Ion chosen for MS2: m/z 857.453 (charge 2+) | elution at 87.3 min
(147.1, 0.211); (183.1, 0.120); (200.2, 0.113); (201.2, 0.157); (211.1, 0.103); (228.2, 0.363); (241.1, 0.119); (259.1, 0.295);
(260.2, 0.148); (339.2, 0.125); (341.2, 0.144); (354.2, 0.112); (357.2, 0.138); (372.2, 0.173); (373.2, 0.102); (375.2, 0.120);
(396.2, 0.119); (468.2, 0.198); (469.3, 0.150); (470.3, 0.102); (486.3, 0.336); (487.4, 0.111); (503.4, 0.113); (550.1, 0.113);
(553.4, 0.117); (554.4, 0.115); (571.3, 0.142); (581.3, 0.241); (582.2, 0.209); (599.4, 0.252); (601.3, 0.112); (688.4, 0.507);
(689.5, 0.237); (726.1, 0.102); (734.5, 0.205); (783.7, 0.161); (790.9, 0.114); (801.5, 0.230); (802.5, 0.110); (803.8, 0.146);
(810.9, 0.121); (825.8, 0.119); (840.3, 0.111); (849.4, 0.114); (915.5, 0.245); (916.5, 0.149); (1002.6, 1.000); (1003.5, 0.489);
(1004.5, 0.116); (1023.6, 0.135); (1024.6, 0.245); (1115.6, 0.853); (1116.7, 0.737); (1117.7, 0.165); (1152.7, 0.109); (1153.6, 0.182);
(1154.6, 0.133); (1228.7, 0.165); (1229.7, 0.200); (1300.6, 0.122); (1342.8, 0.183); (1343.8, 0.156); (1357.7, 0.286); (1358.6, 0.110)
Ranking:
1. EELNILSNIGQQDIK: confident
Modified residues: none
Chemical formula: C73H124N20O27
Monoisotopic mass: 1712.8945 Da
Intensity explained: 60%
Backbone bonds with an ion: 12 of 14
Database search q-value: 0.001
Fragment matches: {"y1": 147.1, "b2-H2O": 241.1, "b2": 259.1, "y2": 260.2, "b3-H2O": 354.2, "y3-H2O": 357.2, "b3": 372.2, "y3": 375.2, "b4-H2O": 468.2, "b4": 486.3, "b4+i": 487.4, "y4": 503.4, "a5": 571.3, "b5-H2O": 581.3, "b5": 599.4, "y6": 688.4, "y6+i": 689.5, "y7": 801.5, "y7+i": 802.5, "y8": 915.5, "y8+i": 916.5, "y9": 1002.6, "y9+i": 1003.5, "y10": 1115.6, "y10+i": 1116.7, "y11": 1228.7, "y12": 1342.8, "y12+i": 1343.8}

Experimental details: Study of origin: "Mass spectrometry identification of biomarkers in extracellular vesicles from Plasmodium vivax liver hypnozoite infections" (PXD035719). Experimental condition: material: plasma extracellular vesicles. Proteins were digested with trypsin. Acquisition: HCD on Orbitrap Fusion Lumos. The fragment scans are low resolution (about ±0.5 m/z).